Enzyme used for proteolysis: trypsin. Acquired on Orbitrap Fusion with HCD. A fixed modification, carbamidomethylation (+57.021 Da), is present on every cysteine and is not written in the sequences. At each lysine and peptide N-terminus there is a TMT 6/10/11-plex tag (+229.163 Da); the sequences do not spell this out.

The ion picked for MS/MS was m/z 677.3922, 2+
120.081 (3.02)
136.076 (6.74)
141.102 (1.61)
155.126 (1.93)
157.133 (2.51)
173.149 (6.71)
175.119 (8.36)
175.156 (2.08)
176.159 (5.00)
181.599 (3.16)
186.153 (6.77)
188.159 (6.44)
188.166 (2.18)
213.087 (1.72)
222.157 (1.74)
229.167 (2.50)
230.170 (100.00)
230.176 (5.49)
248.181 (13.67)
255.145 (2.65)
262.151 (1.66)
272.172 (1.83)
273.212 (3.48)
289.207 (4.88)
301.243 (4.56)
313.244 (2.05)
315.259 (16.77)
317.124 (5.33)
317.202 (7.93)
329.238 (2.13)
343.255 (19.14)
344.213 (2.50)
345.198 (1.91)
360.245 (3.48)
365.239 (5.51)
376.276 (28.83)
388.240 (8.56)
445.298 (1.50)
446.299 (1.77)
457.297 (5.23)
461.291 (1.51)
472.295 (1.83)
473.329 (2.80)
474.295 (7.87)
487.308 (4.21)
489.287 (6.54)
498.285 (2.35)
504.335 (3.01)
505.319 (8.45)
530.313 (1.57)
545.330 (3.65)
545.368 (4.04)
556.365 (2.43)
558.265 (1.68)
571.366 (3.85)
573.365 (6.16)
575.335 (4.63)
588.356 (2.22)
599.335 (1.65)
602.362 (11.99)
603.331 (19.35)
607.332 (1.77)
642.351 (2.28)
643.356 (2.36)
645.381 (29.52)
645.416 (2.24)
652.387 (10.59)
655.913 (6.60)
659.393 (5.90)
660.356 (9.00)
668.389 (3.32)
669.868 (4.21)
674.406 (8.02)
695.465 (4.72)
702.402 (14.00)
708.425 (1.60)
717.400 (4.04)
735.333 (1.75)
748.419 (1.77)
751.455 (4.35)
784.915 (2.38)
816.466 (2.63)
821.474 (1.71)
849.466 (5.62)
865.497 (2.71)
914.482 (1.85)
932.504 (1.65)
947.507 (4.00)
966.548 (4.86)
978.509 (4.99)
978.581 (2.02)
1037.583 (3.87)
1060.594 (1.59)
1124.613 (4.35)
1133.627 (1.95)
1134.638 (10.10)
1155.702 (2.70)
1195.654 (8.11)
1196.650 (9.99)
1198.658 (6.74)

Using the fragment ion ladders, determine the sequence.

The precursor ion (m/z 677.3922, charge 2+) has a neutral mass of 1352.770 Da.

Take water plus a proton (19.018) as the start and read the y series from the C-terminus:
y1 376.276: +357.258 = K(+229.16)
y2 505.319: +129.043 = E
y3 652.387: +147.068 = F
y4 751.455: +99.068 = V
y5 865.497: +114.042 = N
y6 966.548: +101.051 = T
y7 1037.583: +71.035 = A
Last y ion to MH+: 316.19 = S with the terminal +229.16

b ladder, read from the N-terminal end, beginning with a proton (1.007):
b1 317.202: +316.195 = S with the terminal +229.16
b2 388.240: +71.038 = A
b3 489.287: +101.047 = T
b4 603.331: +114.044 = N
b5 702.402: +99.071 = V
b6 849.466: +147.064 = F
b7 978.509: +129.043 = E
Remaining mass between the last b ion and MH+ - H2O: 357.26 = K(+229.16)

Answer: the peptide is SATNVFEK, with calculated mass 1352.771 Da.

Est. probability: 0.99
Peaks accounted for: 230.170 cleaved tag, 376.276 y1, 603.331 b4, 702.402 b5, 652.387 y3, 388.240 b2, 505.319 y2, 674.406 a5, 317.202 b1, 489.287 b3, 849.466 b6, 978.509 b7, 289.207 a1, 966.548 y6, 575.335 a4, 751.455 y4, 487.308 y2-H2O, 1037.583 y7, 360.245 a2, 668.389 precursor-H2O++, 120.081 immonium F, 865.497 y5, 821.474 a6, 461.291 a3